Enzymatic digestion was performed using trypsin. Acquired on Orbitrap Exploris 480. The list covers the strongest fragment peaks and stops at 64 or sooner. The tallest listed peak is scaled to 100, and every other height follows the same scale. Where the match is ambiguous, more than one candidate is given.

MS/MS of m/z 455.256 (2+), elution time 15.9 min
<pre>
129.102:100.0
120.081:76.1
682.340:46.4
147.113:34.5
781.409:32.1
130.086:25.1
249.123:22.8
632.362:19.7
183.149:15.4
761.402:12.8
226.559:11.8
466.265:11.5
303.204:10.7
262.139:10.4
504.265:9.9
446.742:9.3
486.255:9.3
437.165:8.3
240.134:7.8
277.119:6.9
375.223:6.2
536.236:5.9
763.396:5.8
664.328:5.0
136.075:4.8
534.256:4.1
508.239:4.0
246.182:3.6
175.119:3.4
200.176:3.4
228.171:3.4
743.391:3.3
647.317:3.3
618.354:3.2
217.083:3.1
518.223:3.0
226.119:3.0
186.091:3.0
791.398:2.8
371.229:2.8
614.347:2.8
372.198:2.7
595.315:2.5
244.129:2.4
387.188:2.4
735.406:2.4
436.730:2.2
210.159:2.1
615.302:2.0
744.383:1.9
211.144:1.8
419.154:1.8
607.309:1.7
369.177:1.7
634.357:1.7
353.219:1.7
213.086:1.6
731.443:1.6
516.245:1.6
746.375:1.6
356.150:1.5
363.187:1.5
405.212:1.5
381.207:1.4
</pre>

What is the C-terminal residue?
Lysine, i.e. K.

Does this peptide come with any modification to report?
No, none.

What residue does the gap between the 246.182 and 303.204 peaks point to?
The spacing comes out at 57.022. That corresponds to glycine (G), residue mass 57.021.

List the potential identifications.
KVSEYGVK (0.99)

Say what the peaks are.
y1-H2O 129.102 | y1-NH3 130.086 | imm. Y 136.075 | y1 147.113 | a2 200.176 | b2-H2O 210.159 | b2-NH3 211.144 | b2 228.171 | y2 246.182 | y3 303.204 | SEYG internal 437.165 | parent-NH3++ 446.742 | y4 466.265 | y5 595.315 | b5 607.309 | b6 664.328 | y6 682.340 | a7 735.406 | b7-NH3 746.375 | b7 763.396 | y7 781.409

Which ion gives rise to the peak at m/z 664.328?
Peak m/z 664.328 -> b6: the first 6 residues (KVSEYG), charge 1+.

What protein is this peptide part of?
Uridylate kinase (pyrH, H9UCA6), residues 36 to 43.

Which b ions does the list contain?
b2, b5, b6 and b7.